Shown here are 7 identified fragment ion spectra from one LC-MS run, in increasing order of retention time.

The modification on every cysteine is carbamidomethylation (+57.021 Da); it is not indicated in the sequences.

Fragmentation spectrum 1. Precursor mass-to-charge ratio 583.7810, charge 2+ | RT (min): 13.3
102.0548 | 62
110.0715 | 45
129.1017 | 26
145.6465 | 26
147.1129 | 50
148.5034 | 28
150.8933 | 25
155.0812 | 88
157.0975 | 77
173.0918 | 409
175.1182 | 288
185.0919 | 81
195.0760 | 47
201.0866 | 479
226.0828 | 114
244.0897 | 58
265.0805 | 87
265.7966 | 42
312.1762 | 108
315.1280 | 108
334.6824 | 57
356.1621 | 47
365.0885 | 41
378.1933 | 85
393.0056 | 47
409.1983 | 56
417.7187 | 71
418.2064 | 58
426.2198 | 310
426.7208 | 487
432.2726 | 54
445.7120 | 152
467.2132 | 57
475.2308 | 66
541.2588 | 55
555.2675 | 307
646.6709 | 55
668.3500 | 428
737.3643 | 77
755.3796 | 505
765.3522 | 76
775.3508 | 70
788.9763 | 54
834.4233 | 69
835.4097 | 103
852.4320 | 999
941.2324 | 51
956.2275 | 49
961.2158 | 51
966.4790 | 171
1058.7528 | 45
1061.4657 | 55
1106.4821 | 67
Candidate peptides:
  AENPSLENHR: 99%
Fragment annotation: 102.0548: immonium E; 110.0715: immonium H; 157.0975: int PS-CO; 173.0918: a2; 175.1182: y1; 185.0919: int PS; 201.0866: b2; 312.1762: y2; 315.1280: b3; 334.6824: y5 2+; 378.1933: y6 2+; 409.1983: y3-NH3; 417.7187: y7-H2O 2+; 418.2064: y7-NH3 2+; 426.2198: y3; 426.7208: y7 2+; 475.2308: y8-NH3 2+; 541.2588: int PSLEN; 555.2675: y4; 668.3500: y5; 737.3643: y6-H2O; 755.3796: y6; 834.4233: y7-H2O; 835.4097: y7-NH3; 852.4320: y7; 966.4790: y8

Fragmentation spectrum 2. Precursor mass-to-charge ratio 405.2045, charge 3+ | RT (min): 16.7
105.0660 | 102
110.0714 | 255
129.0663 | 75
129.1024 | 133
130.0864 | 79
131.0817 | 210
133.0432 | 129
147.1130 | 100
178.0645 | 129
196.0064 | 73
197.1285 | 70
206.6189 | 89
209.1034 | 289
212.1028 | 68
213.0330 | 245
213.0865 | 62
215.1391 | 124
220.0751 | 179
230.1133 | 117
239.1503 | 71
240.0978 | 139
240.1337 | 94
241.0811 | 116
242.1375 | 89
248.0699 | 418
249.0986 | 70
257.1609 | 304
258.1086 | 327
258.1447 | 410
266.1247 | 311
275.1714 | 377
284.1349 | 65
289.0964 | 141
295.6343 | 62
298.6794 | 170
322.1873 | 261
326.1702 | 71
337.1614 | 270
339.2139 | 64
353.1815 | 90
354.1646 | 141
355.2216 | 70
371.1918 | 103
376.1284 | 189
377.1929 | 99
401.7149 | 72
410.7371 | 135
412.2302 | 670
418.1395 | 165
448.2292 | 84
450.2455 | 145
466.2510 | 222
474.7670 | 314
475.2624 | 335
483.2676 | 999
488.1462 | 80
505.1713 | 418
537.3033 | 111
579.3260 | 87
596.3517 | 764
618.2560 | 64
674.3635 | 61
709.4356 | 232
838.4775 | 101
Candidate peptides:
  SCQEILAHQK: 99%
Fragment annotation: 110.0714: immonium H; 129.1024: y1-H2O; 130.0864: y1-NH3; 133.0432: immonium C(cam); 147.1130: y1; 206.6189: y3 2+; 209.1034: int AH; 220.0751: a2; 230.1133: int QE-CO; 240.0978: int QE-H2O; 242.1375: y4 2+; 248.0699: b2; 257.1609: y2-H2O; 258.1086: int QE; 258.1447: y2-NH3; 266.1247: int HQ; 275.1714: y2; 289.0964: int CQ; 298.6794: y5 2+; 322.1873: int LAH; 337.1614: int AHQ; 353.1815: int QEI-H2O; 355.2216: y6 2+; 371.1918: int QEI; 376.1284: b3; 410.7371: y7-H2O 2+; 412.2302: y3; 418.1395: int CQE; 450.2455: int LAHQ; 474.7670: y8-H2O 2+; 475.2624: y8-NH3 2+; 483.2676: y4; 488.1462: b4-NH3; 505.1713: b4; 579.3260: y5-NH3; 596.3517: y5; 618.2560: b5; 709.4356: y6; 838.4775: y7

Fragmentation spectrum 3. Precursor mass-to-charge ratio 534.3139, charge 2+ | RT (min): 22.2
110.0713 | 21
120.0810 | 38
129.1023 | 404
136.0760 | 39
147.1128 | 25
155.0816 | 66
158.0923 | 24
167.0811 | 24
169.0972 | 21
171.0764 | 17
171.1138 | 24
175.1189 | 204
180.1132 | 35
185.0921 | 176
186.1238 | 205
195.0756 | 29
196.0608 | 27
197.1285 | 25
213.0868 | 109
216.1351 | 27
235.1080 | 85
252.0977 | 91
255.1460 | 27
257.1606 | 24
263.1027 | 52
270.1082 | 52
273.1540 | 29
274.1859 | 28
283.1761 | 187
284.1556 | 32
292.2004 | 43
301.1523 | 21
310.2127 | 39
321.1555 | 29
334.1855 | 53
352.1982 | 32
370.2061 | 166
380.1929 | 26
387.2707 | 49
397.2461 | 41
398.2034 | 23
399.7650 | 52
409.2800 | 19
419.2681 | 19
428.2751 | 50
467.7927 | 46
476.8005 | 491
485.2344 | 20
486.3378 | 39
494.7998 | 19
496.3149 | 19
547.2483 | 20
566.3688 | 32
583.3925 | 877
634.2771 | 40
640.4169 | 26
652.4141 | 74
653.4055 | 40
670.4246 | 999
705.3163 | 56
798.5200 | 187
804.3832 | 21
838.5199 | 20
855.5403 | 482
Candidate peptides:
  DPGKSPVLVR: 99%
Fragment annotation: 155.0816: int PG; 158.0923: y1-NH3; 175.1189: y1; 185.0921: a2; 186.1238: int GK; 195.0756: b2-H2O; 197.1285: int PV; 213.0868: b2; 216.1351: int KS; 252.0977: b3-H2O; 255.1460: int GKS-H2O; 257.1606: y2-NH3; 270.1082: b3; 273.1540: int GKS; 274.1859: y2; 283.1761: int PGK; 292.2004: y5 2+; 310.2127: int PVL; 370.2061: a4; 380.1929: b4-H2O; 387.2707: y3; 397.2461: int SPVL; 398.2034: b4; 399.7650: y7 2+; 409.2800: int PVLV; 419.2681: y8-H2O 2+; 428.2751: y8 2+; 467.7927: y9-H2O 2+; 476.8005: y9 2+; 485.2344: b5; 486.3378: y4; 566.3688: y5-NH3; 583.3925: y5; 652.4141: y6-H2O; 670.4246: y6; 798.5200: y7; 838.5199: y8-NH3; 855.5403: y8
Further peaks fit a co-eluting peptide: DFVASGAEDR, charge 2, m/z 533.74; its peaks: 263.1027: b2; 547.2483: y5; 634.2771: y6; 705.3163: y7; 804.3832: y8

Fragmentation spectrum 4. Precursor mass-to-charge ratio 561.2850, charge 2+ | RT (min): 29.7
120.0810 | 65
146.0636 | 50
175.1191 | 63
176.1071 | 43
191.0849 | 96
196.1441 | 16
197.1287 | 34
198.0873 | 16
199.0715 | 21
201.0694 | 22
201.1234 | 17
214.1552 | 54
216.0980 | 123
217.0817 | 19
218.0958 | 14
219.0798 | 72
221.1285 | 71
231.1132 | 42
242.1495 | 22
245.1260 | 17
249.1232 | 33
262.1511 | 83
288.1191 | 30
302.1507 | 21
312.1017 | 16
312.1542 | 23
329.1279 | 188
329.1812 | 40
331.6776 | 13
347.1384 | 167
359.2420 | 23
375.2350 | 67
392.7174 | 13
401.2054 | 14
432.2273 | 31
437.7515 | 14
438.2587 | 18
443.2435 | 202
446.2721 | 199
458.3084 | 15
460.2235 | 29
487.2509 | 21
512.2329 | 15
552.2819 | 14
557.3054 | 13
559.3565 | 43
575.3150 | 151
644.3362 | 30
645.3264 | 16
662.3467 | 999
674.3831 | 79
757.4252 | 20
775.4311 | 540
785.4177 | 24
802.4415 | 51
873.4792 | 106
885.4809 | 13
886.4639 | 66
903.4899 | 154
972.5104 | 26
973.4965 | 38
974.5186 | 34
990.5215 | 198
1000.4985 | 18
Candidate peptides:
  MSQISEALSR: 99%
Fragment annotation: 175.1191: y1; 191.0849: a2; 198.0873: int SQ-H2O; 199.0715: int SE-H2O; 201.0694: b2-H2O; 201.1234: int IS; 214.1552: int QI-CO; 216.0980: int SQ; 217.0817: int SE; 219.0798: b2; 242.1495: int QI; 245.1260: y2-NH3; 262.1511: y2; 288.1191: int SEA; 329.1279: b3-H2O; 329.1812: int SQI; 331.6776: y6 2+; 347.1384: b3; 375.2350: y3; 401.2054: int ISEA; 432.2273: a4; 443.2435: y8-H2O 2+; 446.2721: y4; 460.2235: b4; 487.2509: y9-NH3 2+; 552.2819: parent-H2O 2+; 557.3054: y5-H2O; 575.3150: y5; 644.3362: y6-H2O; 645.3264: y6-NH3; 662.3467: y6; 757.4252: y7-H2O; 775.4311: y7; 885.4809: y8-H2O; 886.4639: y8-NH3; 903.4899: y8; 972.5104: y9-H2O; 973.4965: y9-NH3; 990.5215: y9

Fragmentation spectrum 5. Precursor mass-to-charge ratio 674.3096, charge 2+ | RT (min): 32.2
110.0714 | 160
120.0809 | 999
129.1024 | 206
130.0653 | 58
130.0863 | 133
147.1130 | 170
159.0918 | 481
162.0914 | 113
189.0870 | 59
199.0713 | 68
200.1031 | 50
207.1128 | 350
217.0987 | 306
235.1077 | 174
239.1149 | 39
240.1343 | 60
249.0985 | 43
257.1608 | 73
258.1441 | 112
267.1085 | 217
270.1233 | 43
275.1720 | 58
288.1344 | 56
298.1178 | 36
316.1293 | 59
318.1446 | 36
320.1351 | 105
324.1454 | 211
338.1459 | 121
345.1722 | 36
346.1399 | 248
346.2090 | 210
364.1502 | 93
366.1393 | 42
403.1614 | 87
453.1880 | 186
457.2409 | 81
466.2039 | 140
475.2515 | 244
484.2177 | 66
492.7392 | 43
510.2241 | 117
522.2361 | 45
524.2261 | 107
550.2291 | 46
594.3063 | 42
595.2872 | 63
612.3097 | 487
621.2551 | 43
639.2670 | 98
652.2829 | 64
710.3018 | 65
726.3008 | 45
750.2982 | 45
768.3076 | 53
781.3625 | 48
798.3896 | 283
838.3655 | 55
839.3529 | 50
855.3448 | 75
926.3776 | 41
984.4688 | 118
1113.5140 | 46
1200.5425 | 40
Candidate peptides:
  FSEWWHEAQK: 99%
Fragment annotation: 110.0714: immonium H; 120.0809: immonium F; 129.1024: y1-H2O; 130.0863: y1-NH3; 147.1130: y1; 159.0918: immonium W; 200.1031: int AQ; 207.1128: a2; 217.0987: b2-H2O; 235.1077: b2; 239.1149: int HE-CO; 249.0985: int HE-H2O; 257.1608: y2-H2O; 258.1441: y2-NH3; 267.1085: int HE; 275.1720: y2; 288.1344: int EW-CO; 298.1178: int EW-H2O; 316.1293: int EW; 320.1351: int HEA-H2O; 324.1454: int WH; 338.1459: int HEA; 346.1399: b3-H2O; 346.2090: y3; 364.1502: b3; 403.1614: int SEW; 453.1880: int WHE; 457.2409: y4-H2O; 466.2039: int HEAQ; 475.2515: y4; 492.7392: y7 2+; 510.2241: int WWH; 522.2361: a4; 524.2261: int WHEA; 550.2291: b4; 595.2872: y5-NH3; 612.3097: y5; 639.2670: int EWWH; 781.3625: y6-NH3; 798.3896: y6; 984.4688: y7; 1113.5140: y8; 1200.5425: y9

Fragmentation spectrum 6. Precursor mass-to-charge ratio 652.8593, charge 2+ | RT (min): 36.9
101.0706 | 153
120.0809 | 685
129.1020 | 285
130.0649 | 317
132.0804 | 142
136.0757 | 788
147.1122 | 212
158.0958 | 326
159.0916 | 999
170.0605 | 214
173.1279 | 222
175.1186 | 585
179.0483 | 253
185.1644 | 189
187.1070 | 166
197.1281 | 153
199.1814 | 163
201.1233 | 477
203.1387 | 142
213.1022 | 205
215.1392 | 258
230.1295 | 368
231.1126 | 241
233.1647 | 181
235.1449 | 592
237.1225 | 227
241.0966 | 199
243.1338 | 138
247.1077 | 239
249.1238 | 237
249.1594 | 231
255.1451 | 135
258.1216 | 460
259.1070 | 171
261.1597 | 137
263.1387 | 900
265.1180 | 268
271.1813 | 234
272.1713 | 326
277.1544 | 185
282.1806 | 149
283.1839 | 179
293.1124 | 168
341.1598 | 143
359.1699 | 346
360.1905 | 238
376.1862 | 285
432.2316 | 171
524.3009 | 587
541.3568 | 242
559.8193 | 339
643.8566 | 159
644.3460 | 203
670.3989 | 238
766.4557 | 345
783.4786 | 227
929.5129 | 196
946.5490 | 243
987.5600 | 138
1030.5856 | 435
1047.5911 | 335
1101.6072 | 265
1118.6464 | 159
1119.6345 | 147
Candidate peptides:
  WATYLELRPR: 99%
Fragment annotation: 136.0757: immonium Y; 159.0916: immonium W; 175.1186: y1; 215.1392: int LE-CO; 230.1295: a2; 237.1225: int TY-CO; 243.1338: int LE; 247.1077: int TY-H2O; 249.1594: int YL-CO; 255.1451: y2-NH3; 258.1216: b2; 265.1180: int TY; 272.1713: y2; 277.1544: int YL; 341.1598: b3-H2O; 359.1699: b3; 524.3009: y8 2+; 541.3568: y4; 559.8193: y9 2+; 643.8566: parent-H2O 2+; 644.3460: parent-NH3 2+; 670.3989: y5; 766.4557: y6-NH3; 783.4786: y6; 929.5129: y7-NH3; 946.5490: y7; 1047.5911: y8; 1101.6072: y9-NH3

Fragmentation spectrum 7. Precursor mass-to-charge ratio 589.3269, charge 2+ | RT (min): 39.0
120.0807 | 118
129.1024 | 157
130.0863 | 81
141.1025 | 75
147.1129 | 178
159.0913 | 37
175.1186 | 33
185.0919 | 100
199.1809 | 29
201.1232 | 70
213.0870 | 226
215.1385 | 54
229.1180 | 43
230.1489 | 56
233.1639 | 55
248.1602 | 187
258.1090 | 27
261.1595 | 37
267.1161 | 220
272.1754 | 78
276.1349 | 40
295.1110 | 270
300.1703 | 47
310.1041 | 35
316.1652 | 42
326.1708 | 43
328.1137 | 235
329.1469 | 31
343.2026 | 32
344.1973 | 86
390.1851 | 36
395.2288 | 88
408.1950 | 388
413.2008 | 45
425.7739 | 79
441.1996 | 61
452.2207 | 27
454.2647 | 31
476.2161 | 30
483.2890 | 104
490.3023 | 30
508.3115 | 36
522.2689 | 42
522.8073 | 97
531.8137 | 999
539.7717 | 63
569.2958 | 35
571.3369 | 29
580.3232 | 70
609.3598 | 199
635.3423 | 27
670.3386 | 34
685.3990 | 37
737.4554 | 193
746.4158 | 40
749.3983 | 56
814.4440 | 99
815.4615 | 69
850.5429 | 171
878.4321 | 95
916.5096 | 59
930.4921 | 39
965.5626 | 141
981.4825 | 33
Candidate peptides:
  DPDLKTLFTK: 99%
Fragment annotation: 120.0807: immonium F; 129.1024: y1-H2O; 130.0863: y1-NH3; 147.1129: y1; 185.0919: a2; 201.1232: int DL-CO; 213.0870: b2; 215.1385: int TL; 229.1180: int DL; 230.1489: y2-H2O; 233.1639: int LF-CO; 248.1602: y2; 261.1595: int LF; 310.1041: b3-H2O; 326.1708: int PDL; 328.1137: b3; 395.2288: y3; 413.2008: a4; 425.7739: y7 2+; 441.1996: b4; 454.2647: int PDLK; 483.2890: y8 2+; 490.3023: y4-H2O; 508.3115: y4; 522.8073: y9-H2O 2+; 531.8137: y9 2+; 569.2958: b5; 580.3232: parent-H2O 2+; 609.3598: y5; 670.3386: b6; 737.4554: y6; 850.5429: y7; 930.4921: b8; 965.5626: y8

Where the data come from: The sample: run type: standard. Peptide fragmentation: HCD. Origin: chemical peptide synthesis.